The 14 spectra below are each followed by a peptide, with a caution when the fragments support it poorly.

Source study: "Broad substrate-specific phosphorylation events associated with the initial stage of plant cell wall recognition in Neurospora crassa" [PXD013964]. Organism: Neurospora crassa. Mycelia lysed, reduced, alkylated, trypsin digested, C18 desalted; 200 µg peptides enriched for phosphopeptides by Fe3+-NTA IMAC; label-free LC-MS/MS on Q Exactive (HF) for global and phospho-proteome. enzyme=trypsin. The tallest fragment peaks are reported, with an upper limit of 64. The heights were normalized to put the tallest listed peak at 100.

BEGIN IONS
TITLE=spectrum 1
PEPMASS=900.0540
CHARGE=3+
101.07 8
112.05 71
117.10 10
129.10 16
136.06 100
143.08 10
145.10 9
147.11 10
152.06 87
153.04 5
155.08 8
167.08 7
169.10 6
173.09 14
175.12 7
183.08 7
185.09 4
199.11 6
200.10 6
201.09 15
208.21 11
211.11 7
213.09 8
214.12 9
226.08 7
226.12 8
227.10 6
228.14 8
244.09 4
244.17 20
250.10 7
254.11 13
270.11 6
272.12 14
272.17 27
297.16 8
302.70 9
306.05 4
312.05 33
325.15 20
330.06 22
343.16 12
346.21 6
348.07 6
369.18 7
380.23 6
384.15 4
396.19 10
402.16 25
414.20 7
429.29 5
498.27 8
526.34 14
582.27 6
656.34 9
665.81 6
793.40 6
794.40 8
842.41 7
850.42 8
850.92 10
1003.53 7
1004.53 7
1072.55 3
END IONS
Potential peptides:
* VQDAEATETVSDADDTDS[+79.9663]GNAPPGKK (20%)
* VQDAEATETVSDADDT[+79.9663]DSGNAPPGKK (15%)
* VQDAEATETVS[+79.9663]DADDTDSGNAPPGKK (15%)
* VQDAEATET[+79.9663]VSDADDTDSGNAPPGKK (5%)
Neutral mass: 2697.140 Da
Peak identities for the first candidate: 325.15 = b3-H2O; 129.10 = y1-H2O; 526.34 = y5; 343.16 = b3; 147.11 = y1; 396.19 = b4-H2O; 228.14 = b2; 101.07 = Q immonium; 414.20 = b4; 211.11 = b2-NH3; 429.29 = y4

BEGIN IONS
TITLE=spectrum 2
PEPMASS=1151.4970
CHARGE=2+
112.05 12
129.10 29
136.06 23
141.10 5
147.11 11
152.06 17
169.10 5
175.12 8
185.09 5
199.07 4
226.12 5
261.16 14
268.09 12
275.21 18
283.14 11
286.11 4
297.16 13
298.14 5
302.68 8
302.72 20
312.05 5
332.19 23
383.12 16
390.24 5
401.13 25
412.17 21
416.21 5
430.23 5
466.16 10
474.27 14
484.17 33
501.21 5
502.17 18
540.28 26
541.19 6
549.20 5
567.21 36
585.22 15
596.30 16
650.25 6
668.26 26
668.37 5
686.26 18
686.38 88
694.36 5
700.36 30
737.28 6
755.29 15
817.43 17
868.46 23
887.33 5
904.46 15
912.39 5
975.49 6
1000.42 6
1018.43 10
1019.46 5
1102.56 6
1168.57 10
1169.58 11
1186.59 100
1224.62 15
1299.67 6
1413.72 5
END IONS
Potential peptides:
* [+42.0106]-S[+79.9663]SSDTTTSNIPNASMPAQDKK (25%)
* [+42.0106]-SS[+79.9663]SDTTTSNIPNASMPAQDKK (25%)
* [+42.0106]-SSS[+79.9663]DTTTSNIPNASMPAQDKK (25%)
* [+42.0106]-SSSDTTTS[+79.9663]NIPNASMPAQDKK (10%)
Source protein: Uncharacterized protein (NCU03904, F5HED5) | Neutral mass: 2300.979 Da
Peak identities for the first candidate: 1186.59 = y11; 686.38 = y6; 129.10 = y1-H2O; 540.28 = PAQDK internal; 401.13 = b4-H3PO4; 502.17 = b5-H3PO4; 275.21 = y2; 817.43 = y7; 904.46 = y8; 297.16 = PAQ internal; 147.11 = y1; 1169.58 = y11-H2O iso1; 283.14 = PNA internal; 1168.57 = y11-H2O; 1018.43 = b10-H3PO4; 975.49 = y9; 1299.67 = y12; 1413.72 = y13; 668.37 = y6-H2O; 501.21 = PNASM internal; 390.24 = y3; 416.21 = TSNI internal; 286.11 = b3-H3PO4; 199.07 = b2-H3PO4

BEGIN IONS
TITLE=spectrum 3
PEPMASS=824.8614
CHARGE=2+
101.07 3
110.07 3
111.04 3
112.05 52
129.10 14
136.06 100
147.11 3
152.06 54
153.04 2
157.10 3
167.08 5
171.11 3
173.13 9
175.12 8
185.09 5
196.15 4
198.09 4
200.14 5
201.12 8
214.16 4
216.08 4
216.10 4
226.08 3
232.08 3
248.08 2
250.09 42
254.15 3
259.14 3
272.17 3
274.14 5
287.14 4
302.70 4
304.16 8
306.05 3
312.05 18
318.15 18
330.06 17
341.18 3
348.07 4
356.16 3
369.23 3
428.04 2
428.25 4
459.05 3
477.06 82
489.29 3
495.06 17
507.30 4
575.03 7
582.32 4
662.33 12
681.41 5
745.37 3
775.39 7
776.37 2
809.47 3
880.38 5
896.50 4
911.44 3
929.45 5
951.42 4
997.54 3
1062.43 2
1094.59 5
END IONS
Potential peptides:
* QIAKT[+79.9663]PST[+79.9663]PMTASR (65%)
* QIAKT[+79.9663]PS[+79.9663]TPMTASR (20%)
Source protein: Serine/threonine protein kinase (stk-46, V5IPB8) | Neutral mass: 1647.708 Da
Peak identities for the first candidate: 662.33 = y6; 175.12 = y1; 929.45 = y9-H3PO4; 214.16 = a2; 745.37 = y7-H3PO4; 101.07 = a1

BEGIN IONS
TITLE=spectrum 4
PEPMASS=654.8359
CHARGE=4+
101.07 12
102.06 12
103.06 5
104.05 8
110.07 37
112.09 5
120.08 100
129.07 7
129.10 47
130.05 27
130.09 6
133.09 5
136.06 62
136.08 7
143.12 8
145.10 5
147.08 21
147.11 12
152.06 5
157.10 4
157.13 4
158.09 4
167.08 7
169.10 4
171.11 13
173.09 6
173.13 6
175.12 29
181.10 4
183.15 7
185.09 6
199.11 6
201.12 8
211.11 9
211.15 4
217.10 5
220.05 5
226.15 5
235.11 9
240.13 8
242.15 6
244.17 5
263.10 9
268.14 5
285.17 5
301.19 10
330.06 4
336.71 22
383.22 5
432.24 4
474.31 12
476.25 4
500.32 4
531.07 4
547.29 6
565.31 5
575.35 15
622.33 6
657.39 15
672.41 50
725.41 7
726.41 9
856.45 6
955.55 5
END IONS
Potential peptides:
* QRFPKSPTSALHSGS[+79.9663]PSVPTSVLR (40%)
* QRFPKS[+79.9663]PTSALHSGSPSVPTSVLR (30%)
* QRFPKSPTSALHS[+79.9663]GSPSVPTSVLR (10%)
Neutral mass: 2615.314 Da
Peak identities for the first candidate: 120.08 = F immonium; 672.41 = y6; 110.07 = H immonium; 175.12 = y1; 336.71 = y6^2; 575.35 = y5; 657.39 = b5; 171.11 = PT-CO internal; 101.07 = a1; 474.31 = y4; 726.41 = b6-H2O; 199.11 = PT internal; 185.09 = SP internal; 285.17 = b2; 226.15 = PK internal; 112.09 = R-NH3 immonium; 955.55 = y9; 158.09 = y1-NH3; 157.10 = SP-CO internal; 432.24 = b3; 181.10 = PT-H2O internal

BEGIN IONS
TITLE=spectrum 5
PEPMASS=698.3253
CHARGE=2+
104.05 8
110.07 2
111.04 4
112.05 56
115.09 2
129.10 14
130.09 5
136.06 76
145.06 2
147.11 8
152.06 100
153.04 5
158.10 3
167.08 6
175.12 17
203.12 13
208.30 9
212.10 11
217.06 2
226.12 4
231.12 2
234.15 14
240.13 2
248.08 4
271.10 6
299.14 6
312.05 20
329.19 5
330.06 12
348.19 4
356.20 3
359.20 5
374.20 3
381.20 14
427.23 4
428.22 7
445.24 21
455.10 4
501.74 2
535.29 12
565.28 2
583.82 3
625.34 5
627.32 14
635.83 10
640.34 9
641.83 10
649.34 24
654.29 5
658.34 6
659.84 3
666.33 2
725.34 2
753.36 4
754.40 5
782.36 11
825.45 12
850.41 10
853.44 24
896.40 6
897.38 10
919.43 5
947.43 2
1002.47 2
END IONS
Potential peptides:
* MPS[+79.9663]RTNLAPNSK (65%)
* MPSRT[+79.9663]NLAPNSK (35%)
Source protein: Exocyst complex component Sec3 (NCU09869, V5IM27) | Neutral mass: 1394.636 Da
Peak identities for the first candidate: 853.44 = b8-H3PO4; 649.34 = prec-H3PO4^2; 445.24 = y4; 129.10 = y1-H2O; 234.15 = y2; 535.29 = y10-H3PO4^2; 104.05 = M immonium; 147.11 = y1; 428.22 = y4-NH3; 130.09 = y1-NH3; 427.23 = y4-H2O; 348.19 = y3; 583.82 = y11-H3PO4^2

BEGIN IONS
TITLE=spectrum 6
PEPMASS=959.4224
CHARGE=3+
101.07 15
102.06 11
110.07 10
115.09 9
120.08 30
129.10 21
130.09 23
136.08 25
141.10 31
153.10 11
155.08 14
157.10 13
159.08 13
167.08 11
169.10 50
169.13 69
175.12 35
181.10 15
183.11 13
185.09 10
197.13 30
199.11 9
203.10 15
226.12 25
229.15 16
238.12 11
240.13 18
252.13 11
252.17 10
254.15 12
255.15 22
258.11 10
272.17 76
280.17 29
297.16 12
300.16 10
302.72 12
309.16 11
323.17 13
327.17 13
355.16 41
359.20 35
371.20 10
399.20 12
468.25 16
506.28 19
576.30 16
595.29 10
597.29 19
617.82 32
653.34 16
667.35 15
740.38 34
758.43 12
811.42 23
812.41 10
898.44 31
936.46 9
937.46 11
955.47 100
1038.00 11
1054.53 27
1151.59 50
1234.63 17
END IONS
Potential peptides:
* TTPAGELEEEDDGTVT[+79.9663]PVGSASFFSPR (98%)
Elemental formula: C120H183N30O50P | Precursor mass error: +0.6 ppm | Source protein: Spa2-like protein (spa2, V5IQM7) | Neutral mass: 2875.245 Da
Peak identities: 955.47 = y9; 272.17 = y2; 169.13 = PV-CO internal; 1151.59 = y11; 169.10 = PA internal; 355.16 = PAGE internal; 175.12 = y1; 359.20 = y3; 740.38 = y6; 617.82 = y12-H3PO4^2; 898.44 = y8; 141.10 = PA-CO internal; 120.08 = F immonium; 197.13 = PV internal; 1054.53 = y10; 226.12 = PAG internal; 811.42 = y7; 255.15 = y2-NH3; 129.10 = VG-CO internal; 597.29 = PAGELE internal; 506.28 = y4; 1234.63 = y12-H3PO4; 576.30 = y11^2; 653.34 = y5; 468.25 = PAGEL internal; 181.10 = TP-H2O internal; 667.35 = y13-H3PO4^2; 203.10 = b2; 157.10 = VG internal; 159.08 = GT internal; 327.17 = TPAG internal; 254.15 = PVG internal; 937.46 = y9-H2O; 102.06 = E immonium; 300.16 = b3; 185.09 = b2-H2O; 258.11 = AGE internal; 199.11 = TP internal

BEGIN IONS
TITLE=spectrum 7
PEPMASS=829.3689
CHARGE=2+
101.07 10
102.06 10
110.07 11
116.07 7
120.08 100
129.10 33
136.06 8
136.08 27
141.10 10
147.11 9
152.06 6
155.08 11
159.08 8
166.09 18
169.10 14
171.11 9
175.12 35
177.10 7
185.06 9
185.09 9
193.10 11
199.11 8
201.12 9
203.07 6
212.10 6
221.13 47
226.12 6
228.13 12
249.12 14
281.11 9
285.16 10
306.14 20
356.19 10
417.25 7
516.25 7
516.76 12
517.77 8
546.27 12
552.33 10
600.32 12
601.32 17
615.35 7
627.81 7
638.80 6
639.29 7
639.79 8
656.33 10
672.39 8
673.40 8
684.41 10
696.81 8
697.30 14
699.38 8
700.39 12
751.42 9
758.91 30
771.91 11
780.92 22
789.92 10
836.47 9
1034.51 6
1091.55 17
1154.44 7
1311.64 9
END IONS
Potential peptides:
* TFGYGS[+79.9663]ESGFKLER (95%)
Elemental formula: C71H105N18O26P | Precursor mass error: +2.9 ppm | Source protein: SAC3/GANP/THP3 conserved domain-containing protein (NCU01288, V5IMZ5) | Neutral mass: 1656.723 Da
Peak identities: 120.08 = F immonium; 221.13 = a2; 175.12 = y1; 136.08 = Y immonium; 306.14 = b3; 1091.55 = y10-H3PO4; 249.12 = b2; 546.27 = y10-H3PO4^2; 102.06 = E immonium; 656.33 = y12-H3PO4^2; 1311.64 = y12-H3PO4; 836.47 = y7; 517.77 = y9-H3PO4^2; 417.25 = y3; 627.81 = y11-H3PO4^2

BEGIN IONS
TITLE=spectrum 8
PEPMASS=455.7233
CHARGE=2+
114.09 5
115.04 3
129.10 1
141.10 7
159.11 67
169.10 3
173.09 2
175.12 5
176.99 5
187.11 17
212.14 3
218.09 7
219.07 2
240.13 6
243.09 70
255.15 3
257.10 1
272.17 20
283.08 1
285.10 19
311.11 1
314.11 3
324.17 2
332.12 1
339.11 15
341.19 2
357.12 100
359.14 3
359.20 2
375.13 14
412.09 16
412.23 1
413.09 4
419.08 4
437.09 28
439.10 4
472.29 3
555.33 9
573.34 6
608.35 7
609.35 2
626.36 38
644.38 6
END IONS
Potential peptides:
* S[+79.9663]VATLSPR (65%)
* SVAT[+79.9663]LSPR (30%)
Source protein: Uncharacterized protein (NCU07192, Q1K5V2) | Neutral mass: 909.432 Da
Peak identities for the first candidate: 626.36 = y6-H2O; 272.17 = y2; 555.33 = y5-H2O; 644.38 = y6; 573.34 = y5; 240.13 = b3-H3PO4; 175.12 = y1; 255.15 = y2-NH3; 169.10 = b2-H3PO4; 472.29 = y4; 359.20 = y3

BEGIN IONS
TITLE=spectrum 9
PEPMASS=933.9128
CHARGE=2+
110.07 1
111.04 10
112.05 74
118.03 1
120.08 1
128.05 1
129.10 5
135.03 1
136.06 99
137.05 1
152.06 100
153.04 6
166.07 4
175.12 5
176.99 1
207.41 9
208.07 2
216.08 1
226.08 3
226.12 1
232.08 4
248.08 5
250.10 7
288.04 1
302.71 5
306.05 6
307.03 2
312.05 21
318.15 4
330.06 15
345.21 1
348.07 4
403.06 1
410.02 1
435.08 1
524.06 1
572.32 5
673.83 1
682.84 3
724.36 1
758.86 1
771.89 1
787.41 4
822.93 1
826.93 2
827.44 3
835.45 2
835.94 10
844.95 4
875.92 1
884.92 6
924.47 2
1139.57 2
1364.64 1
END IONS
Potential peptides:
* FSST[+79.9663]PQSQHSQPASAAR (70%)
* FSSTPQS[+79.9663]QHSQPASAAR (10%)
Neutral mass: 1865.811 Da
Peak identities for the first candidate: 884.92 = prec-H3PO4^2; 572.32 = y6; 175.12 = y1; 787.41 = y8; 682.84 = y13^2; 924.47 = y9; 1139.57 = y11; 120.08 = F immonium; 110.07 = H immonium; 724.36 = y14-H3PO4^2; 673.83 = y13-H2O^2

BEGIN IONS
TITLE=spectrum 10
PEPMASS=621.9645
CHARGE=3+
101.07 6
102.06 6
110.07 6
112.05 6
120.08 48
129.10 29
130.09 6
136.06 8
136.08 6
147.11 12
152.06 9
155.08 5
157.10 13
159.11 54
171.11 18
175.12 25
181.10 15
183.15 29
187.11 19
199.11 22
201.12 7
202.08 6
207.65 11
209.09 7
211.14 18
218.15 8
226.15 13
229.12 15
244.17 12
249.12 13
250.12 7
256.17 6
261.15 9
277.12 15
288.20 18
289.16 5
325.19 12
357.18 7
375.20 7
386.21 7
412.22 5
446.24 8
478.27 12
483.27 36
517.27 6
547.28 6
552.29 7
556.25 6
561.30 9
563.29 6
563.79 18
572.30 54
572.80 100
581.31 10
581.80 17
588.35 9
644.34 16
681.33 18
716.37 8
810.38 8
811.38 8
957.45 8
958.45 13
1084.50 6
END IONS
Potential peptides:
* VGVPTPINSSTS[+79.9663]PTANGGK (60%)
* VGVPT[+79.9663]PINSSTSPTANGGK (10%)
* VGVPTPINSS[+79.9663]TSPTANGGK (5%)
* VGVPTPINS[+79.9663]STSPTANGGK (5%)
Source protein: Protein phosphatase PP2A regulatory subunit B (rgb-1, V5IPN6) | Neutral mass: 1862.872 Da
Peak identities for the first candidate: 129.10 = a2; 187.11 = y2-NH3; 644.34 = y7; 157.10 = b2; 147.11 = y1; 261.15 = y3; 446.24 = y5; 375.20 = y4; 357.18 = y8-H3PO4^2; 130.09 = y1-NH3; 547.28 = y6; 256.17 = b3

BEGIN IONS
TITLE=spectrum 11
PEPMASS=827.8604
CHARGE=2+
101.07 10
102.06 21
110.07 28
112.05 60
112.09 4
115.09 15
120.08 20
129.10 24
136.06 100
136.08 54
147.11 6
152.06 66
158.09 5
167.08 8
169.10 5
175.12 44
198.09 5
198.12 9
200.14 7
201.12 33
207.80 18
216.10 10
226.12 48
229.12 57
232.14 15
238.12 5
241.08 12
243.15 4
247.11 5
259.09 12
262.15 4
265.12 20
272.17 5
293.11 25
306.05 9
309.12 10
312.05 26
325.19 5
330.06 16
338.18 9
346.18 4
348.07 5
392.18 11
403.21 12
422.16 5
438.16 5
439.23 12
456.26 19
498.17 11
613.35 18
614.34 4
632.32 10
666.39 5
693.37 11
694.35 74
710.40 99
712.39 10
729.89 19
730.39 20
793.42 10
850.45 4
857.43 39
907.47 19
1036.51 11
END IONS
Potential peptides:
* VEYEEGGT[+79.9663]PPLGNGR (99%)
Elemental formula: C67H104N19O28P | Precursor mass error: +1.6 ppm | Source protein: Uncharacterized protein (NCU00420, U9WH02) | Neutral mass: 1653.706 Da
Peak identities: 710.40 = y7; 229.12 = b2; 136.08 = Y immonium; 175.12 = y1; 201.12 = a2; 102.06 = E immonium; 907.47 = y10-H3PO4; 613.35 = y6; 232.14 = y2; 439.23 = PLGNG internal; 403.21 = y4; 1036.51 = y11-H3PO4; 392.18 = b3; 693.37 = y7-NH3; 793.42 = y8-H3PO4; 158.09 = y1-NH3; 422.16 = EYE internal; 346.18 = y3; 850.45 = y9-H3PO4; 112.09 = R-NH3 immonium

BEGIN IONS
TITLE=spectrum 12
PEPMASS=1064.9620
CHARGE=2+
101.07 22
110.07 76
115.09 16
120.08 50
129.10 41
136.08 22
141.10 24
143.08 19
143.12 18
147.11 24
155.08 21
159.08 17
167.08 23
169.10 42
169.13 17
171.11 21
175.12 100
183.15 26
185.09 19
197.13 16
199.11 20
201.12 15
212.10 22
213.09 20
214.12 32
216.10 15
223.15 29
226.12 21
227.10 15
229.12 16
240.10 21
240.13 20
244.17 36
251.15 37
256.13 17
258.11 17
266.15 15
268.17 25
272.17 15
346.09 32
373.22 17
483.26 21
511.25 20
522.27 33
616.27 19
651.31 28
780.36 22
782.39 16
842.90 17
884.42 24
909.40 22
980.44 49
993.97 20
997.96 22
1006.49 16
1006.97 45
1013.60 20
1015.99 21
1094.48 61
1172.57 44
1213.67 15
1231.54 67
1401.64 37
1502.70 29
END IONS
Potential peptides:
* ASSTS[+79.9663]LTGLHNAEEEAFER (80%)
* ASST[+79.9663]SLTGLHNAEEEAFER (10%)
* ASS[+79.9663]TSLTGLHNAEEEAFER (10%)
Source protein: Uncharacterized protein (NCU01487, Q7RXU5) | Neutral mass: 2127.909 Da
Peak identities for the first candidate: 175.12 = y1; 110.07 = H immonium; 1231.54 = y10; 1094.48 = y9; 120.08 = F immonium; 980.44 = y8; 1401.64 = y12; 522.27 = y4; 1502.70 = y13; 651.31 = y5; 909.40 = y7; 780.36 = y6; 1015.99 = prec-H3PO4^2; 616.27 = y10^2; 842.90 = y15-H3PO4^2; 159.08 = b2

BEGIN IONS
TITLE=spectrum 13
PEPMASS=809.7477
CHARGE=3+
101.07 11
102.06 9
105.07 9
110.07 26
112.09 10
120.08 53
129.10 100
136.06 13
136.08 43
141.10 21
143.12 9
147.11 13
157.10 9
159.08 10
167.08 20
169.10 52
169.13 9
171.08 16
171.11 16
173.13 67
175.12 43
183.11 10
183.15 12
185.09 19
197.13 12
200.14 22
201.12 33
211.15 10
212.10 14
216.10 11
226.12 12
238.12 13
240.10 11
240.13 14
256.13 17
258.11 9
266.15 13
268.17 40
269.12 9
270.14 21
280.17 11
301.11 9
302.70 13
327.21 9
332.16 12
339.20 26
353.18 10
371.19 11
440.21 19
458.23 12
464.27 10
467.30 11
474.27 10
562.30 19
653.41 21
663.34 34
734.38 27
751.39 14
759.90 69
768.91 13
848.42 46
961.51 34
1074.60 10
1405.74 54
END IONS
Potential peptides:
* SLSTS[+79.9663]PAVAKPSFILNATSNVSR (50%)
* SLS[+79.9663]TSPAVAKPSFILNATSNVSR (25%)
* SLST[+79.9663]SPAVAKPSFILNATSNVSR (10%)
Source protein: Uncharacterized protein (NCU04287, F5HGN4) | Neutral mass: 2426.221 Da
Peak identities for the first candidate: 173.13 = a2; 1405.74 = y13; 120.08 = F immonium; 848.42 = y8; 175.12 = y1; 268.17 = PAV internal; 663.34 = y6; 961.51 = y9; 201.12 = b2; 734.38 = y7; 339.20 = PAVA internal; 270.14 = b3-H2O; 562.30 = y5; 332.16 = PSF internal; 458.23 = b5-H3PO4; 371.19 = b4-H2O; 467.30 = PAVAK internal; 183.11 = b2-H2O; 112.09 = R-NH3 immonium; 1074.60 = y10

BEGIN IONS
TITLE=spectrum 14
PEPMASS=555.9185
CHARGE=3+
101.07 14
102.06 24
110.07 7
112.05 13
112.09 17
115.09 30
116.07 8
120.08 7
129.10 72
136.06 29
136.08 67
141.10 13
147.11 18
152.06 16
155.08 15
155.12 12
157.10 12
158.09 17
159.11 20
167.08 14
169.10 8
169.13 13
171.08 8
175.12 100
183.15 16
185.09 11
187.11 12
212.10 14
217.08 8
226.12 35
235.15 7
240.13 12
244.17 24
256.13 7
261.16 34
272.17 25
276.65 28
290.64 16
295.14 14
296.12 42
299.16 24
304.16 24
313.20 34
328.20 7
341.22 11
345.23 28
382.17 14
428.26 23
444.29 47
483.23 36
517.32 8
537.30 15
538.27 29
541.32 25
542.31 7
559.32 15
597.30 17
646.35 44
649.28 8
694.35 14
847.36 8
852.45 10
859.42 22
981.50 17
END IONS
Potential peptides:
* S[+79.9663]PQSPQESVSDVGLR (55%)
* SPQS[+79.9663]PQESVSDVGLR (30%)
* SPQSPQES[+79.9663]VSDVGLR (15%)
Source protein: BAG domain-containing protein (NCU01220, Q1K829) | Neutral mass: 1664.734 Da
Peak identities for the first candidate: 175.12 = y1; 444.29 = y4; 646.35 = y6; 345.23 = y3; 102.06 = E immonium; 158.09 = y1-NH3; 112.09 = R-NH3 immonium; 559.32 = y5; 382.17 = b4-H3PO4; 167.08 = b2-H3PO4; 295.14 = b3-H3PO4; 101.07 = Q immonium; 328.20 = y3-NH3